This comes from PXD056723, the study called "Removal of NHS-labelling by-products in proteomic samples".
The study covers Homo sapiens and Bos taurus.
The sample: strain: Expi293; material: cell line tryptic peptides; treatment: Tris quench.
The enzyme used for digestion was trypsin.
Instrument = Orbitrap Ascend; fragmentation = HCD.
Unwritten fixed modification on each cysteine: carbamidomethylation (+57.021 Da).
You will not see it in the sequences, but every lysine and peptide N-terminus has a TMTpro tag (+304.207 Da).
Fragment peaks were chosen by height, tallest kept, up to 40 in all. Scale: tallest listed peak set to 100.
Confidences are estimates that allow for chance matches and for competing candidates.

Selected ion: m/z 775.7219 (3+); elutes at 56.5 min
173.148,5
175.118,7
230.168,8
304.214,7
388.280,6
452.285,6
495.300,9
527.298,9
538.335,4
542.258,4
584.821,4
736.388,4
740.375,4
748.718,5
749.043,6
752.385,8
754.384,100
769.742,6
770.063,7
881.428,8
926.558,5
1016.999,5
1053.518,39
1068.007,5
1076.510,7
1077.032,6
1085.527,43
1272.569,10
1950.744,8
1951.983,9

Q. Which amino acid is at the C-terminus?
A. Arginine, symbol R.

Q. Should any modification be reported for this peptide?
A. Yes. Mods: oxidation on M9.

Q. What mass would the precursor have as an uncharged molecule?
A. 2324.144 Da; that is (m/z − 1.00728) times 3.

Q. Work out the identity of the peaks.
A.
- y1 +R, 175.12
- y2^2+ +K, 304.21
- y6^2+, 527.30
- y7^2+ +D, 584.82
- b1 +F, 452.29
- b4 +NAD, 752.39
- b5 +E, 881.43
- b8 +FED, 1272.57
- a2, 538.34
- parent-NH3^3+, 770.06

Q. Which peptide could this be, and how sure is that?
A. FNADEFEDM[Oxidation]VAEKR, 0.99

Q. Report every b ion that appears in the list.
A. b1, b4, b5 and b8.

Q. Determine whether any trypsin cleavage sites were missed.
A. Missed sites: 1, after K13.

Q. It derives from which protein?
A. Large ribosomal subunit protein uL16 (RPL10, P27635, Homo sapiens), residues 176 to 189.

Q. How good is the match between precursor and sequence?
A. m/z calculated: 775.7274. Resulting error: -7.1 ppm.